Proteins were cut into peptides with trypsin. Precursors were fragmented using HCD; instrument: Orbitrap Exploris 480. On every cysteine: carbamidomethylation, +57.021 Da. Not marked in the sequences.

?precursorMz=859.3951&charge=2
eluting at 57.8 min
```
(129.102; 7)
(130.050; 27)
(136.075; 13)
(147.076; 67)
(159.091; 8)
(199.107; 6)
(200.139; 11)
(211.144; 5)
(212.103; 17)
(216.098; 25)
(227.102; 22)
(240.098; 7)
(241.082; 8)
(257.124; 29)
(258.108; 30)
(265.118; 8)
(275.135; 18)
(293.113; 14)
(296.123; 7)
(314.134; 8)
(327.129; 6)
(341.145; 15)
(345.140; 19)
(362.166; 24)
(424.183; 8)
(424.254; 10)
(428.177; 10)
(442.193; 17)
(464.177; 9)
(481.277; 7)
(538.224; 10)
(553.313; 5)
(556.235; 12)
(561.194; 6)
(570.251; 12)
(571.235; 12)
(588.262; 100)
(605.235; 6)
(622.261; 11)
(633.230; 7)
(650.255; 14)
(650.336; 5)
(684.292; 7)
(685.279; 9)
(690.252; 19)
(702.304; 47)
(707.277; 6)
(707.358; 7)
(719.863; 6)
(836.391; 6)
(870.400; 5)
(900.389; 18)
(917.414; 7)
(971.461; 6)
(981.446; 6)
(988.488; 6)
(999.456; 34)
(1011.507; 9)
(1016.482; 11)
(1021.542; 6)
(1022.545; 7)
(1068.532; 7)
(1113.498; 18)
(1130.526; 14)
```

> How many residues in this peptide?
15 residues in total.

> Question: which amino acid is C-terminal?
Glutamine [Q].

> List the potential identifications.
{"YEGNWGPLVNPESQQ": "99%"}

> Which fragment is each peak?
130.050 -> y1-17; 136.075 -> imm(Y); 147.076 -> y1; 159.091 -> imm(W); 199.107 -> int. PE-28; 211.144 -> int. PL; 212.103 -> int. NP; 216.098 -> int. SQ; 227.102 -> int. PE; 257.124 -> y2-18; 258.108 -> y2-17; 265.118 -> a2; 275.135 -> y2; 293.113 -> b2; 296.123 -> int. PES-18; 314.134 -> int. PES; 341.145 -> int. NPE; 345.140 -> y3-17; 362.166 -> y3; 424.254 -> int. PLVN; 428.177 -> int. NPES; 442.193 -> int. PESQ; 464.177 -> b4; 570.251 -> y5-18; 571.235 -> y5-17; 588.262 -> y5; 622.261 -> a5; 633.230 -> b5-17; 650.255 -> b5; 684.292 -> y6-18; 685.279 -> y6-17; 690.252 -> b6-17; 702.304 -> y6; 707.277 -> b6; 900.389 -> b8-17; 917.414 -> b8; 988.488 -> a9; 999.456 -> b9-17; 1011.507 -> y9; 1016.482 -> b9; 1068.532 -> y10; 1113.498 -> b10-17; 1130.526 -> b10